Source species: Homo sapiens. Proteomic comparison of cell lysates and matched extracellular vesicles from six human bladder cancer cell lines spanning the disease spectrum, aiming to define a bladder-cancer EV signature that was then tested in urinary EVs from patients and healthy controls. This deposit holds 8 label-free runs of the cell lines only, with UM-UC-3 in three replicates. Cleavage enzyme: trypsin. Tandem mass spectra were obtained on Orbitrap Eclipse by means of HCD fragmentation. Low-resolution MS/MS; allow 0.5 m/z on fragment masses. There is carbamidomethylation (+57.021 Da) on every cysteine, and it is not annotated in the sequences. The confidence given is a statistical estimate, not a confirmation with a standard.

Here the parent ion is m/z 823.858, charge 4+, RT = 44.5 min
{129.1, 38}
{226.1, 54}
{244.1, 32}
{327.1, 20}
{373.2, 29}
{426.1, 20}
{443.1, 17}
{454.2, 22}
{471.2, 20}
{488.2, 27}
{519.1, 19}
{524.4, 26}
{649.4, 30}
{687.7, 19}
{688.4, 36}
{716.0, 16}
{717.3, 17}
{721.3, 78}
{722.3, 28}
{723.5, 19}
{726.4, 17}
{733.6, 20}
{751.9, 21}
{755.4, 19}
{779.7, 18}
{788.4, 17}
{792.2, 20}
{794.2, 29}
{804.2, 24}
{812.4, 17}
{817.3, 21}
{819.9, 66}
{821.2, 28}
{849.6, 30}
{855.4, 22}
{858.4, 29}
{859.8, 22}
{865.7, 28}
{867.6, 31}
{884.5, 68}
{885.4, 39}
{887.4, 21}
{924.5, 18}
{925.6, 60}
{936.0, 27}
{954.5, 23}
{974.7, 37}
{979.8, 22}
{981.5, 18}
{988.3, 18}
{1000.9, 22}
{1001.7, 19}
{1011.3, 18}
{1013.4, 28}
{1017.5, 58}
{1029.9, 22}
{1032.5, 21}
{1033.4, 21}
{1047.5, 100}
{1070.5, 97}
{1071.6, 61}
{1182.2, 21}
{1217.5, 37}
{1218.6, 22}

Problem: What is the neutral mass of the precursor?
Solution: 3291.403 Da, which is the difference m/z − 1.00728 multiplied by 4.

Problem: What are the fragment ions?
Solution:
| m/z | ion |
|---|---|
| 721.3 | y6 |
| 884.5 | y7 |
| 1013.4 | y8 |
| 1070.5 | y9 |
| 1217.5 | y10 |
| 936.0 | y24³⁺ |
| 1017.5 | y26³⁺ |
| 244.1 | b2 |
| 373.2 | b3 |
| 488.2 | b4 |
| 717.3 | b6 |
| 687.7 | b12²⁺ |
| 858.4 | b22³⁺ |
| 887.4 | b23³⁺ |
| 925.6 | b24³⁺ |
| 129.1 | y1-H2O |
| 471.2 | b4-NH3 |
| 788.4 | a7 or y20³⁺ |
| 722.3 | y6 M+1 |
| 885.4 | y7 M+1 |
| 1071.6 | y9 M+1 |

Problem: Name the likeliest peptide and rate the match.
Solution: DKEDTQVDSEARPMKDETFGEYSDNEEK
P(correct): 99%

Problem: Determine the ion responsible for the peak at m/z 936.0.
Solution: m/z 936.0 is y24³⁺: the last 24 residues (TQVDSEARPMKDETFGEYSDNEEK), charge 3+.